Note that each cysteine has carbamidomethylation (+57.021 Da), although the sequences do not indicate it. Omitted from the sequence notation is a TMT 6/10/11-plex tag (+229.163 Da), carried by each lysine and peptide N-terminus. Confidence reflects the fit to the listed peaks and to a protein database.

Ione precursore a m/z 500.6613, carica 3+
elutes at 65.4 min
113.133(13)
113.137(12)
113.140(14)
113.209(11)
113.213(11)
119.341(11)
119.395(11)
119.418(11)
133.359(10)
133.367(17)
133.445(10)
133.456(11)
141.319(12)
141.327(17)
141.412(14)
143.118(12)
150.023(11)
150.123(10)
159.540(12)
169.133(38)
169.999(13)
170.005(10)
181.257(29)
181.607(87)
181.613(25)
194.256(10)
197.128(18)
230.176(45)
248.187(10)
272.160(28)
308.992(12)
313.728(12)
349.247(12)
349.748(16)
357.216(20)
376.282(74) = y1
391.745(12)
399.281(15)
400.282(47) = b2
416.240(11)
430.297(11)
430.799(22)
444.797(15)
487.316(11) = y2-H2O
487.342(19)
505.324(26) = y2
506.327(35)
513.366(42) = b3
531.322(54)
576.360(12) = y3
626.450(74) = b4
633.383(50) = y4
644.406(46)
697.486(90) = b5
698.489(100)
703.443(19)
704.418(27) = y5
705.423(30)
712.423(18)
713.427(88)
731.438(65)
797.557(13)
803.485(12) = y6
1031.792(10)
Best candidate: VAILAVAGAEK
P(correct): 99%
Modifications: only the fixed ones; Molecular formula: C63[13C]8H124N14[15N]2O18; Monoisotopic mass: 1498.9489 Da; Precursor error: +8.8 ppm; Explained intensity: 28%; From protein: ATP synthase subunit b (atpF, P0ABA2); Residues the ladder does not order: V1-A2

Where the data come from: Sample: Escherichia coli. Digestion enzyme: trypsin. Acquisition: HCD on Orbitrap Fusion.